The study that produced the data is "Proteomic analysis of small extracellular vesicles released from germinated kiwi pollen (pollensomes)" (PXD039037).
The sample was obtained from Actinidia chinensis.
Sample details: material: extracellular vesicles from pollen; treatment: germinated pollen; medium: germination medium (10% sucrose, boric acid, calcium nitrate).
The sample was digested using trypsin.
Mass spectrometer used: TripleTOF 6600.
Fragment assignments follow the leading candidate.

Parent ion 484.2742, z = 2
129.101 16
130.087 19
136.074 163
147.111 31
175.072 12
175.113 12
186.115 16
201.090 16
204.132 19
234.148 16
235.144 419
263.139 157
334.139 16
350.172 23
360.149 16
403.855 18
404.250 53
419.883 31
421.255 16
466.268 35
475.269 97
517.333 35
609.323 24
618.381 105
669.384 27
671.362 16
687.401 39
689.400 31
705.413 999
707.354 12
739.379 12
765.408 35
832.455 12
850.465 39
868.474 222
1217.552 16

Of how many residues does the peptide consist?
9 amino acid residues.

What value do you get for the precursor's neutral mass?
The value is 966.534 Da, the product of (m/z − 1.00728) and 2.

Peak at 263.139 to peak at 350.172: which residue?
The two peaks differ by 87.033; this matches serine (S), residue mass 87.032.

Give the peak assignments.
147.111  y1
204.132  y2
404.250  y4
517.333  y5
618.381  y6
705.413  y7
868.474  y8
263.139  b2
350.172  b3
129.101  y1-18
130.087  y1-17
687.401  y7-18
850.465  y8-18
235.144  a2
475.269  precursor-18^2
136.074  immonium Y

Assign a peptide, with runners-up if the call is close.
VYSTISLGK, probability 0.99

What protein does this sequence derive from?
Eukaryotic translation initiation factor 3 subunit L (CEY00_Acc28594, A0A2R6PH90), residues 426 to 434 (not unique: other genes encoding it, 1).

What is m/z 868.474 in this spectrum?
Peak m/z 868.474 -> y8: the last 8 residues (YSTISLGK), charge 1+.